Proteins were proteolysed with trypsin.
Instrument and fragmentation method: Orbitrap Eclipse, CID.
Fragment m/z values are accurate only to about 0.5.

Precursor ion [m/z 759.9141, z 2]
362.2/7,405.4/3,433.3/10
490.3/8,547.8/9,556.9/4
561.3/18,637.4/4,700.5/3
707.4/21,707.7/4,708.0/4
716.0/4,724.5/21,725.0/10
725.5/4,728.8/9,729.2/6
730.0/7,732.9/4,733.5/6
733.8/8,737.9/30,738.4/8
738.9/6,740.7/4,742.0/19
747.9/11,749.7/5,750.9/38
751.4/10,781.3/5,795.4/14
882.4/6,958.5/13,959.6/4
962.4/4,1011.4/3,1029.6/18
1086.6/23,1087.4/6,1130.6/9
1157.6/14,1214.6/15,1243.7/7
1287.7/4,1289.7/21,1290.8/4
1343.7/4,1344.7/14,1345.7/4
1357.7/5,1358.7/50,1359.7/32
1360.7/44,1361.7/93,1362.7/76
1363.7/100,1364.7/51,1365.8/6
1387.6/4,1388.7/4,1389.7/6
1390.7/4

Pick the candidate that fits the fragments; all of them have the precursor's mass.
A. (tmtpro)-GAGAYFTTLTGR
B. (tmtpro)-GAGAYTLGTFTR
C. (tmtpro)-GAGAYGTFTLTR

It is C, (tmtpro)-GAGAYGTFTLTR. Ion matches (b and y): 13 for A, 12 for B and 17 for C.

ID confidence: very strong
Peak assignments: 362.2 b1, 405.4 a2, 433.3 b2, 561.3 b4, 637.4 y5, 707.4 b5-NH3, 724.5 b5, 738.4 y6, 750.9 prec-H2O++, 795.4 y7, 882.4 b7, 958.5 y8, 959.6 y8 iso1, 1029.6 y9 or b8, 1086.6 y10, 1087.4 y10 iso1, 1130.6 b9, 1157.6 y11, 1243.7 b10, 1344.7 b11, 1345.7 b11 iso1